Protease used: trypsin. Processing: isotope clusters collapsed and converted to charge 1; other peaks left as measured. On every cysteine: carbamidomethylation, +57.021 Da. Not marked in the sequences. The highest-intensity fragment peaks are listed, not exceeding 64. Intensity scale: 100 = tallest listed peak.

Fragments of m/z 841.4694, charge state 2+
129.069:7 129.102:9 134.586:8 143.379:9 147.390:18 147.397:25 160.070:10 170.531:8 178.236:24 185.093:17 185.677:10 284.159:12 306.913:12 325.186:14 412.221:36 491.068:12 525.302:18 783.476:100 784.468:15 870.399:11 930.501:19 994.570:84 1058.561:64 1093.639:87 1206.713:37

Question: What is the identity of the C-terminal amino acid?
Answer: The residue is arginine (R).

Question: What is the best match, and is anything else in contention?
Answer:
- SPVQLVQM[Oxidation]PAVIVER (confidence 99%)

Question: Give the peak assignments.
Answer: [(185.093, "b2"), (284.159, "b3"), (325.186, "internal PVQ"), (412.221, "b4"), (525.302, "b5"), (783.476, "y7"), (930.501, "y8"), (994.570, "y9-CH4SO"), (1058.561, "y9"), (1093.639, "y10-CH4SO"), (1206.713, "y11-CH4SO")]